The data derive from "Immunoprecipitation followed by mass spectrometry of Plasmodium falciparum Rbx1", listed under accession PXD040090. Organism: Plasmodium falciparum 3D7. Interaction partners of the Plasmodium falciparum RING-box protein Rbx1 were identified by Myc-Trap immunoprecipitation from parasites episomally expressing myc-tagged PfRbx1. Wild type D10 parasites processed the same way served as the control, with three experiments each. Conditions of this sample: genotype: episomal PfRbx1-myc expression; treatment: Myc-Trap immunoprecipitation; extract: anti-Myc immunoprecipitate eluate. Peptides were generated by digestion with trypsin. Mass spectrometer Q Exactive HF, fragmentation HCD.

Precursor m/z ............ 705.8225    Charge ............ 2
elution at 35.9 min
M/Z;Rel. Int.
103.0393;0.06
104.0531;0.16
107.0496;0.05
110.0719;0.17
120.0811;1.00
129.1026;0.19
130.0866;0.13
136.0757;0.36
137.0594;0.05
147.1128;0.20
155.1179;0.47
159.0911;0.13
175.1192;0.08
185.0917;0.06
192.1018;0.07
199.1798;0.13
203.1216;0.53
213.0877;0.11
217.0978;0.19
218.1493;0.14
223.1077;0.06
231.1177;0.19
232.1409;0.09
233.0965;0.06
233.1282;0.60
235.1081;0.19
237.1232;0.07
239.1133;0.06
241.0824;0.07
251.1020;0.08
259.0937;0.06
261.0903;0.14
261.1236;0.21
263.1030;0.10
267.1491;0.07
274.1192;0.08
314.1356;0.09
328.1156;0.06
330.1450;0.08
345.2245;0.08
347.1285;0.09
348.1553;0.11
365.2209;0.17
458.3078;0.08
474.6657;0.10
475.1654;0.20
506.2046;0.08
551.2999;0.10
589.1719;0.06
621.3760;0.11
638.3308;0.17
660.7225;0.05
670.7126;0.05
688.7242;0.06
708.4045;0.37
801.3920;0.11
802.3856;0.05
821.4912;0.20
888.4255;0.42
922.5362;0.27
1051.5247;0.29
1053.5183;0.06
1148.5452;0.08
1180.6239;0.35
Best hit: FDPYSYSWFAK
How sure: 99%
Molecular formula: C71H87N13O18 | Organism: Plasmodium falciparum | Neutral mass: 1409.630 Da | Residues the ladder does not order: F1-D2, P3-Y4
Marked peaks: F immonium at 120.0811; y7 at 888.4255; Y immonium at 136.0757; y1 at 147.1128; y1-H2O at 129.1026; a2 at 235.1081; y5 at 638.3308; y3 at 365.2209; y2 at 218.1493; y1-NH3 at 130.0866; W immonium at 159.0911; y6 at 801.3920; int(PYS) at 348.1553; y4 at 551.2999; b2 at 263.1030; y9 at 1148.5452; int(PYS-H2O) at 330.1450